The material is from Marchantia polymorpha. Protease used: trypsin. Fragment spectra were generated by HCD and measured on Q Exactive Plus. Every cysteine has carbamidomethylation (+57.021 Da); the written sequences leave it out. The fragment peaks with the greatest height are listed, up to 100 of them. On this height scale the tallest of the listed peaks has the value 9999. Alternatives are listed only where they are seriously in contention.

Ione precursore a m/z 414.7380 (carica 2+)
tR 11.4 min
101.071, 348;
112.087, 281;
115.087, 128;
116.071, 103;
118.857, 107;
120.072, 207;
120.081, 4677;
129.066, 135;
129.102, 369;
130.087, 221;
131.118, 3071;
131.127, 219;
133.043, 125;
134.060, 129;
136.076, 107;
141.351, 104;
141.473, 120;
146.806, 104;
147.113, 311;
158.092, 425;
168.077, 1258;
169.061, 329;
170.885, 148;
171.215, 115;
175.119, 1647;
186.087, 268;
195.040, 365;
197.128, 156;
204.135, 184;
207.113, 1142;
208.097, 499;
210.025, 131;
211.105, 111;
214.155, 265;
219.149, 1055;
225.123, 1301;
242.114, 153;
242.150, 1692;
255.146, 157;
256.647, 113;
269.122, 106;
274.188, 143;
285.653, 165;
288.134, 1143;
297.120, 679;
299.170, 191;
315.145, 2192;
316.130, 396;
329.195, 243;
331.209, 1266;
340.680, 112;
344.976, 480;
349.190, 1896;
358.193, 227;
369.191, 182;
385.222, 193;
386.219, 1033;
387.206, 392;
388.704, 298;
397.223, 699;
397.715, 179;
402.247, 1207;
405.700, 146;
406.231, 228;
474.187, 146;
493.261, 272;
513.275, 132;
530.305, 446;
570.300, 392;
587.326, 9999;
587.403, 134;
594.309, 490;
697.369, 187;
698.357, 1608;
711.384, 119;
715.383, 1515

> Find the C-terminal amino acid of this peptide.
Arginine [R].

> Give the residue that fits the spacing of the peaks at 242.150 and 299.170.
The interval measures 57.020 and matches glycine (G), residue mass 57.021.

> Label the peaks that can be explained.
[(101.071, "imm Q"), (112.087, "imm R-NH3"), (129.066, "AG internal"), (158.092, "y1-NH3"), (175.119, "y1"), (186.087, "QG internal"), (214.155, "a2"), (225.123, "b2-NH3"), (242.150, "b2"), (274.188, "y2"), (285.653, "y6-NH3++"), (299.170, "b3"), (331.209, "y3"), (358.193, "y7++"), (385.222, "y4-NH3"), (402.247, "y4"), (513.275, "y5-NH3"), (530.305, "y5"), (570.300, "y6-NH3"), (587.326, "y6"), (698.357, "y7-NH3"), (715.383, "y7")]

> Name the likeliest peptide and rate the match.
* LQGQAGVR - 0.99

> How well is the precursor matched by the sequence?
Referenced to the computed m/z of 414.7380, the error is +0.1 ppm.